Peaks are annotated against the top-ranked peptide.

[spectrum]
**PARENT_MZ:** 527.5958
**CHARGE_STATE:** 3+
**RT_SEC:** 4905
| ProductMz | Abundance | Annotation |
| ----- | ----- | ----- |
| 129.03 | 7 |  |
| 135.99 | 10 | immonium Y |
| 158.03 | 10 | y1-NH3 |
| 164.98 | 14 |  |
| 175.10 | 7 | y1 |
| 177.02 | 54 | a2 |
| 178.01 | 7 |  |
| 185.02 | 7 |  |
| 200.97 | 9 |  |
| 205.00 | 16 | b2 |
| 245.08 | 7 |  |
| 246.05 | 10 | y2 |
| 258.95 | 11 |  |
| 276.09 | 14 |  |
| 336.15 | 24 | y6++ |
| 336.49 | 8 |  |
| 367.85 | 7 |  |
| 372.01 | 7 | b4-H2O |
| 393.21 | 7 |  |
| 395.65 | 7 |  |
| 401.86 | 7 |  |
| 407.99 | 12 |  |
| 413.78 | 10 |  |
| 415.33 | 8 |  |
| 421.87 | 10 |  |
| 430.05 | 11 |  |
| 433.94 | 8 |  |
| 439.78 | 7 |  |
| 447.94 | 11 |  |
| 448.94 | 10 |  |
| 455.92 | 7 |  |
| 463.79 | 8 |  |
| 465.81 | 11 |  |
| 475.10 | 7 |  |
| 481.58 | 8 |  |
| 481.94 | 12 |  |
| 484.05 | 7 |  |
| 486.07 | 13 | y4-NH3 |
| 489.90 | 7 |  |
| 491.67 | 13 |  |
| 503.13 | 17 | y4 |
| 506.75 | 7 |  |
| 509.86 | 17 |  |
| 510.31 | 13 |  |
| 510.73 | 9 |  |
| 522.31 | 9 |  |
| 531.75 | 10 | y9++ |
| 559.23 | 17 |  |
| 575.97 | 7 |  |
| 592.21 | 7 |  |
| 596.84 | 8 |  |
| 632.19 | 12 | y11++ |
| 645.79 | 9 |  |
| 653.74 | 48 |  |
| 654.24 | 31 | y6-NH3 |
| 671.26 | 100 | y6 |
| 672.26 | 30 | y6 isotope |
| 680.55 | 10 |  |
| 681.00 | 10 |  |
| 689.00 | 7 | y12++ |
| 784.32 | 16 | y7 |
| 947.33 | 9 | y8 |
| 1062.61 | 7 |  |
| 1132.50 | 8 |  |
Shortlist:
1. GFNAEDYIPAKEAR (0.98)
Molecular formula: C70H105N19O23; Mass error: +1.6 ppm; Share of listed intensity explained: 45%; Protein: 3-oxoacyl-[acyl-carrier-protein] synthase 2 (fabF, Q0K8M3); Location: 56-69; Observed mass: 1579.766 Da; Order not fixed by the main ion series: G1-F2, A4-E5, P9-A10, K11-E12

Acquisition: Origin (species): Cupriavidus necator H16. The peptides result from digestion with trypsin. Instrument used: Orbitrap Fusion Lumos. Fragment m/z values are accurate only to about 0.5.